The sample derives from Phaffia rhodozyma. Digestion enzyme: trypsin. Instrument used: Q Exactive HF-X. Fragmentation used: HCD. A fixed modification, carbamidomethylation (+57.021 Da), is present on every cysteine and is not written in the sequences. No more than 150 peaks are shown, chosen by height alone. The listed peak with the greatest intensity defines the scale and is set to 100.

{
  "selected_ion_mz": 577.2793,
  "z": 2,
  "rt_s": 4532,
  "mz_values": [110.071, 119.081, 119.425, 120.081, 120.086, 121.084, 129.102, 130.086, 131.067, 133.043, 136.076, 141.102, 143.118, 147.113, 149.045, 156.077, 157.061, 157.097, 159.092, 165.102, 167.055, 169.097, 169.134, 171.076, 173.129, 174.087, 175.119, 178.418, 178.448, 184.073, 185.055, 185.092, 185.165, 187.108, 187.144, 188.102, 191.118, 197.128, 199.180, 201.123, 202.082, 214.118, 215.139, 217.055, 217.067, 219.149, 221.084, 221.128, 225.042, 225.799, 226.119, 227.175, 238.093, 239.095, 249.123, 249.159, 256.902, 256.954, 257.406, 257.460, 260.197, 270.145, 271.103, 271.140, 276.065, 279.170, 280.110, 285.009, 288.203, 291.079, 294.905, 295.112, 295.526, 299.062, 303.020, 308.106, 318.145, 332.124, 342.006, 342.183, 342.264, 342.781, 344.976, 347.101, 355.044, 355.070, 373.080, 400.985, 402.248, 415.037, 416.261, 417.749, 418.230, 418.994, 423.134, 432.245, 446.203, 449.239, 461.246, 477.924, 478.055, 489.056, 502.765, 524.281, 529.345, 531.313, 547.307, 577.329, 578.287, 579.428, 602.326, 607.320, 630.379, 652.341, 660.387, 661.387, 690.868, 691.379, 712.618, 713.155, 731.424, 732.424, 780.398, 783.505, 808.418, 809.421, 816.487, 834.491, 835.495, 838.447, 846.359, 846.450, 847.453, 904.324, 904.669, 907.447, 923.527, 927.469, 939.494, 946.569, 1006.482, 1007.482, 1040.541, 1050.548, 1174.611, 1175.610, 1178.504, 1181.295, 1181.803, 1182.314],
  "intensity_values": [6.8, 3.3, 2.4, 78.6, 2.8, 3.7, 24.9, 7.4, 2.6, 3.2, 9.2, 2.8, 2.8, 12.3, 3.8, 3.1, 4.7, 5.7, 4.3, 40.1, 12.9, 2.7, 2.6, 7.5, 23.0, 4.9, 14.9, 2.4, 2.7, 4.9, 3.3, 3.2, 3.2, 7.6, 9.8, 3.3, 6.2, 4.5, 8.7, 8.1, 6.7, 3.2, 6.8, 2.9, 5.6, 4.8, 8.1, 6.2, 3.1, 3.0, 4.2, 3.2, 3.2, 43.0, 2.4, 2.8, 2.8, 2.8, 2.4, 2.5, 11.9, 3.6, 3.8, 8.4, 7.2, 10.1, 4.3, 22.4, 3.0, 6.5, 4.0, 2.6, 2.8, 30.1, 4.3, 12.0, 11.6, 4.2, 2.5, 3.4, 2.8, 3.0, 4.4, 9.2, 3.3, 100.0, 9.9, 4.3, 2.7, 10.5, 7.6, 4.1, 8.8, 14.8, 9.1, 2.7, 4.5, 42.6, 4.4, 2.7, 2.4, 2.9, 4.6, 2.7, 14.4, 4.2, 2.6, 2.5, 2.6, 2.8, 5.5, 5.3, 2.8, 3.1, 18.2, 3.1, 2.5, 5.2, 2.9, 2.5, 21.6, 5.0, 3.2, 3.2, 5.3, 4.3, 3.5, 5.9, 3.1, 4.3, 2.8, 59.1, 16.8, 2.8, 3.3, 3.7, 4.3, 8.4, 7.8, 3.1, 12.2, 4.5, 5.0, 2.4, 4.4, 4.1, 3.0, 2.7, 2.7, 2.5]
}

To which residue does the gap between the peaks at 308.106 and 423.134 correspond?
The observed gap, 115.028, agrees with the residue mass of aspartate (D), 115.027.

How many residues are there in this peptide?
The peptide has 9 residues.

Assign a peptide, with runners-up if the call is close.
#1 FCDAMLQIR - 0.99

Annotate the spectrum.
y1: 175.119
y2: 288.203
y3: 416.261
y4: 529.345
y5: 660.387
y6: 731.424
y7: 846.450
y8: 1006.482
b2: 308.106
b3: 423.134
a2: 280.110
internal CDA: 347.101
imm F: 120.081
imm C(cam): 133.043
imm F isotope: 121.084
y5 isotope: 661.387
y6 isotope: 732.424
y7 isotope: 847.453
y8 isotope: 1007.482

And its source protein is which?
Glycine cleavage system P protein (A0A0F7SPZ1), residues 948 to 956.